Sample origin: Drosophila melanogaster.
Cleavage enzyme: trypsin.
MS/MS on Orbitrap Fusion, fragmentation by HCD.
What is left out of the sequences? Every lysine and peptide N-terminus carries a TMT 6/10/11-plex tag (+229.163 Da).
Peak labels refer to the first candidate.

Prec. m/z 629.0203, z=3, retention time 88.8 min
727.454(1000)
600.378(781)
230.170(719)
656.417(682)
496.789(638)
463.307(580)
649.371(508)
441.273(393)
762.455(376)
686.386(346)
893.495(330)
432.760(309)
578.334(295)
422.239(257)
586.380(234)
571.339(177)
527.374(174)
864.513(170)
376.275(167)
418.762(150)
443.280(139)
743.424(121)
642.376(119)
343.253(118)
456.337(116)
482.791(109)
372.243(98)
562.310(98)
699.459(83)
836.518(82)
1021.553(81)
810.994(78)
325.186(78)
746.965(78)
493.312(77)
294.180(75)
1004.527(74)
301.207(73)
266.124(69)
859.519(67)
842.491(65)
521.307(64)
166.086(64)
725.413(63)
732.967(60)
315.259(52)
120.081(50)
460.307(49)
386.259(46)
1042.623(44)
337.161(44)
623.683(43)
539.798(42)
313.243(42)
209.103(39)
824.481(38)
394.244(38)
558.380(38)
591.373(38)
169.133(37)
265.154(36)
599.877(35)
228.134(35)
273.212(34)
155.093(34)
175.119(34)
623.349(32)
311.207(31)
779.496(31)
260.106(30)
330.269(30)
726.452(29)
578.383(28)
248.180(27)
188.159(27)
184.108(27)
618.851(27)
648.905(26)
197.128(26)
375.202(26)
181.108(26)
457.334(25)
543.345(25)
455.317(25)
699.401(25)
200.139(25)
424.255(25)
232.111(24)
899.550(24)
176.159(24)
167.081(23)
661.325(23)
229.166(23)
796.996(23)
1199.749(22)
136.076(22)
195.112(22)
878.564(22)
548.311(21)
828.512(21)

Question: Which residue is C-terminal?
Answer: Residue: lysine (K).

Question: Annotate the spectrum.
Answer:
* 181.108 = int(AH-CO)
* 209.103 = int(AH)
* 230.170 = tag ion
* 232.111 = int(QM-CO)
* 260.106 = int(QM)
* 266.124 = int(HQ)
* 315.259 = a_1
* 325.186 = y_4++
* 337.161 = int(AHQ)
* 343.253 = b_1
* 376.275 = y_1
* 432.760 = b_6++
* 456.337 = b_2
* 463.307 = y_2
* 496.789 = b_7++
* 527.374 = b_3
* 562.310 = b_8++
* 578.334 = y_3
* 618.851 = b_9++
* 623.349 = parent-NH3+++
* 623.683 = parent-NH3+++ isotope
* 649.371 = y_4
* 656.417 = b_4
* 699.459 = a_5
* 727.454 = b_5
* 762.455 = y_5
* 836.518 = a_6
* 864.513 = b_6
* 893.495 = y_6
* 1004.527 = y_7-NH3
* 1021.553 = y_7

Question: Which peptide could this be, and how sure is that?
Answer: LLAEAHQMLADSK, probable

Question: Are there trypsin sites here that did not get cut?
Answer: None.

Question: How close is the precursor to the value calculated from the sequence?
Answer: The expected m/z is 629.0254, making the error -8.2 ppm.

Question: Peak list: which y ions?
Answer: y1, y2, y3, y4, y5, y6 and y7.